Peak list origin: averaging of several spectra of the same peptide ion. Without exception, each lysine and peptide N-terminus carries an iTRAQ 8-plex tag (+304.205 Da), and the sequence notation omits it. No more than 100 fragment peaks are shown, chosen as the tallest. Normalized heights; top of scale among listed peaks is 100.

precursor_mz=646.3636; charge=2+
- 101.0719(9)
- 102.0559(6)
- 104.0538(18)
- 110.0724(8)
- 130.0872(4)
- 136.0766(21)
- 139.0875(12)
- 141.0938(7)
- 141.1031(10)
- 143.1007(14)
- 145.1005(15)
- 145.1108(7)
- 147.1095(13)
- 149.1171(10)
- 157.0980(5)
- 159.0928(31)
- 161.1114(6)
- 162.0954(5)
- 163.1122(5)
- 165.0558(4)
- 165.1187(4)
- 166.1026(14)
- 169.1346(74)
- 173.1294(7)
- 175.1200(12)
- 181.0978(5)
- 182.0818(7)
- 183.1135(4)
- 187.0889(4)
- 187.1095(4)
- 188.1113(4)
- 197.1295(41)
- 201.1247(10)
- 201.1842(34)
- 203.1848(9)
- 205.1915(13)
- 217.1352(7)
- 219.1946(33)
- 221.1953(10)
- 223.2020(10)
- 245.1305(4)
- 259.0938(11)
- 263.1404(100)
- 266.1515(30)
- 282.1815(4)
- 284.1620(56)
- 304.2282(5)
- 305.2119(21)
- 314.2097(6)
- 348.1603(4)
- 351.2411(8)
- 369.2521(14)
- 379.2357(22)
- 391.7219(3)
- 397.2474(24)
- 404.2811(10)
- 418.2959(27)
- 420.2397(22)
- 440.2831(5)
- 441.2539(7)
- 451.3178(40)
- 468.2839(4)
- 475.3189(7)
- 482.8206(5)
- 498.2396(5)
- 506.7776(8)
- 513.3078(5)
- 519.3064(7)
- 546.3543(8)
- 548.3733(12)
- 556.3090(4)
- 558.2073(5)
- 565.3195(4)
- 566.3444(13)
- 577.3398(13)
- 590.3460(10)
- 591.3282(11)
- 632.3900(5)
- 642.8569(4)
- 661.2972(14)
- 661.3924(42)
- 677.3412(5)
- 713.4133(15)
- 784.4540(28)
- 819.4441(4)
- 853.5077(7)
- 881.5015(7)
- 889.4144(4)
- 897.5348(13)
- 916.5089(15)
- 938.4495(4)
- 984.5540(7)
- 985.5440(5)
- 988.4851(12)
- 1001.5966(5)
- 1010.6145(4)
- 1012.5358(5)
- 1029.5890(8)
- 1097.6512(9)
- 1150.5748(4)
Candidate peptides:
1) IGADPTGLPF | very strong
Modifications: only the fixed ones; Molecular formula: C53[13C]7H94N13[15N]O17; Share of listed intensity explained: 18%; Bond coverage: 6 of 9; Protein's organism: Escherichia coli; Order not fixed by the main ion series: P5-G7, P9-F10
Peak annotations:
| m/z | ion |
|---|---|
| 263.1404 | y2 |
| 661.3924 | b4 |
| 418.2959 | b1 |
| 305.2119 | cleaved tag |
| 916.5089 | b7 |
| 546.3543 | b3 |
| 1029.5890 | b8 |
| 475.3189 | b2 |
| 1001.5966 | a8 |
| 245.1305 | y2-H2O |

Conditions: Biological source: Escherichia coli. These are HCD spectra.